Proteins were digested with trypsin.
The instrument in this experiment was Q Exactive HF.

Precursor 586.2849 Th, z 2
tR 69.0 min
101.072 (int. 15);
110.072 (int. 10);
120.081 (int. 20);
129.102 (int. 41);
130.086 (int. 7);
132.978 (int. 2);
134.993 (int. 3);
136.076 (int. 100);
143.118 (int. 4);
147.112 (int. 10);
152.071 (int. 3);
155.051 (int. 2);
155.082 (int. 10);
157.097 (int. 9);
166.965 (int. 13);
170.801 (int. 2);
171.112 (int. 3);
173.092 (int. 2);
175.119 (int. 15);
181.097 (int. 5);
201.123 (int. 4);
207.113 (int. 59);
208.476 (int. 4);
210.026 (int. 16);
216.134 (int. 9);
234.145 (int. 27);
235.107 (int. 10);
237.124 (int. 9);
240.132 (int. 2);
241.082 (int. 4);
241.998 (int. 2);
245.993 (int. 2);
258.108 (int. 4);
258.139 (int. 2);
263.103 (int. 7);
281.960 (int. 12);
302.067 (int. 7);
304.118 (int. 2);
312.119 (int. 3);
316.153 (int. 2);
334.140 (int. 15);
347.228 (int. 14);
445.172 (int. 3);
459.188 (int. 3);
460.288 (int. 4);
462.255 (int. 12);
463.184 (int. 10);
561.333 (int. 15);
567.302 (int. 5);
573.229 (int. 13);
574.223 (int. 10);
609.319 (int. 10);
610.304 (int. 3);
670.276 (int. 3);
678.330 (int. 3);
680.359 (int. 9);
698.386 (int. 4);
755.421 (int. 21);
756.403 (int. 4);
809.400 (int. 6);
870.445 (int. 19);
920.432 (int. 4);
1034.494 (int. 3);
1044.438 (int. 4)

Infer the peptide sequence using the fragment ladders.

From precursor m/z 586.2849 and charge 2+, the neutral mass comes to 1170.555 Da.

y series, read from the C-terminus, starting from water plus a proton (19.018):
y1 147.112: +128.094 = K
y2 234.145: +87.033 = S
y3 347.228: +113.083 = L/I
y4 462.255: +115.027 = D
y5 609.319: +147.064 = F
y6 680.359: +71.040 = A
y7 809.400: +129.041 = E
Taking the last y ion from MH+ leaves 362.16 = a gap of unknown composition

What the steps support is <362.16>EAFDLSK; they leave the rest open. I and L are not distinguished.

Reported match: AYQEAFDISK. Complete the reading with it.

AYQ accounts for the 362.16 gap (calc. 362.159).
The peptide's calculated mass is 1170.556 Da.

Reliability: near certain
Annotation:
| m/z | ion |
|---|---|
| 147.112 | y1 +K |
| 234.145 | y2 +S |
| 347.228 | y3 +I |
| 462.255 | y4 +D |
| 609.319 | y5 +F |
| 680.359 | y6 +A |
| 809.400 | y7 +E |
| 235.107 | b2 +AY |
| 129.102 | y1-H2O |
| 130.086 | y1-NH3 |
| 216.134 | y2-H2O |
| 207.113 | a2 |
| 201.123 | IS internal |
| 258.108 | QE internal |
| 263.103 | FD internal |
| 334.140 | AFD internal |
| 463.184 | EAFD internal |
| 101.072 | imm Q |
| 120.081 | imm F |
| 136.076 | imm Y |